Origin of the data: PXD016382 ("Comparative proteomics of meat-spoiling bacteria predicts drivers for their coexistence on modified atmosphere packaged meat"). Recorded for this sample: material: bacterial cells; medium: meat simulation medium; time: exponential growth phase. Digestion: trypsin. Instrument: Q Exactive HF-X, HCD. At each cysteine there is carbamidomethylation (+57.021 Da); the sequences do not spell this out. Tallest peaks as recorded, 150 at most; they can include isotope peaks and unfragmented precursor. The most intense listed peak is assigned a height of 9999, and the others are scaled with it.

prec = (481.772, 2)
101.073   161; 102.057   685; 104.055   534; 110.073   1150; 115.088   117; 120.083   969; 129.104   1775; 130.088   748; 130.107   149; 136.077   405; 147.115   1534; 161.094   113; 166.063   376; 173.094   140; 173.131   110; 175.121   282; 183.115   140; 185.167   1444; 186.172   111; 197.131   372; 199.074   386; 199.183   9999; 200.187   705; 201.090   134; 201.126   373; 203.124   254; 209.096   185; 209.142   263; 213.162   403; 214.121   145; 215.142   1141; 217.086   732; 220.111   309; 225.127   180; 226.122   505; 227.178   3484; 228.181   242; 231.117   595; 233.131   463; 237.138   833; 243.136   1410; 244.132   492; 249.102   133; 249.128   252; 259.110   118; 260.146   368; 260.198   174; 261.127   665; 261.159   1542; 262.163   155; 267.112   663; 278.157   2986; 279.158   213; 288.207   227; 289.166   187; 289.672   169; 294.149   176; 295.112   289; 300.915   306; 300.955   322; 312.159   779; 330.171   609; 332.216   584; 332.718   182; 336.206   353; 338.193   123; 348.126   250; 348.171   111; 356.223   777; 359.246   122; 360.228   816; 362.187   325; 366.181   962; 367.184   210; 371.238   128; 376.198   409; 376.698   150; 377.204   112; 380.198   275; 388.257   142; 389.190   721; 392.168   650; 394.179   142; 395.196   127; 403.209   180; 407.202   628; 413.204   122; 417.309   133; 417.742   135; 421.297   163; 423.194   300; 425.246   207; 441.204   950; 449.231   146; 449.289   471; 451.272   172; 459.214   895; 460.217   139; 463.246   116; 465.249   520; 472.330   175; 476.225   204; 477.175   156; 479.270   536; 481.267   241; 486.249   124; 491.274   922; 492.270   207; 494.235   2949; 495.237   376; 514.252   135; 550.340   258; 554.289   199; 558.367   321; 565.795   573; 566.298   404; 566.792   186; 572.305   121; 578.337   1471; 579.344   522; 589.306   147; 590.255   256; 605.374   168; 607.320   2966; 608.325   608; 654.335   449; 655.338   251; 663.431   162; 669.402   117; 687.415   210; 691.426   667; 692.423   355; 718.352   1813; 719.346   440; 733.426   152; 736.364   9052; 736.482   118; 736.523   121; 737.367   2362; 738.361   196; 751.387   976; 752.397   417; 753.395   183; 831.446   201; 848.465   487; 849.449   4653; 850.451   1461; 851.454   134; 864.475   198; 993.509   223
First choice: ILEISEMK
How sure: confident, 99%
PTMs: none; Theoretical neutral mass: 961.5154 Da; Matched intensity: 62%; Cleavages seen: 7 of 7; Protein match: DEAD/DEAH box helicase (RAK27_08325, A0AAW9K1C6); Observed mass: 961.529 Da; Order taken from the database: none
What each peak is: 147.115 -> y1, 278.157 -> y2, 407.202 -> y3, 494.235 -> y4, 607.320 -> y5, 736.364 -> y6, 849.449 -> y7, 227.178 -> b2, 356.223 -> b3, 129.104 -> y1-H2O, 130.088 -> y1-NH3, 260.146 -> y2-H2O, 261.127 -> y2-NH3, 389.190 -> y3-H2O, 476.225 -> y4-H2O, 589.306 -> y5-H2O, 718.352 -> y6-H2O, 831.446 -> y7-H2O, 199.183 -> a2, 173.131 -> int. IS-CO, 183.115 -> int. IS-H2O, 199.074 -> int. SE-H2O, 201.126 -> int. IS, 215.142 -> int. LE-CO, 217.086 -> int. SE, 225.127 -> int. LE-H2O, 243.136 -> int. LE, 312.159 -> int. EIS-H2O, 330.171 -> int. EIS, 348.126 -> int. SEM, 459.214 -> int. EISE, 102.057 -> immonium E, 104.055 -> immonium M, 130.107 -> y1-H2O 13C, 200.187 -> a2 13C, 228.181 -> b2 13C, 279.158 -> y2 13C, 460.217 -> int. EISE 13C, 495.237 -> y4 13C, 608.325 -> y5 13C, 737.367 -> y6 13C, 850.451 -> y7 13C, 851.454 -> y7 13C2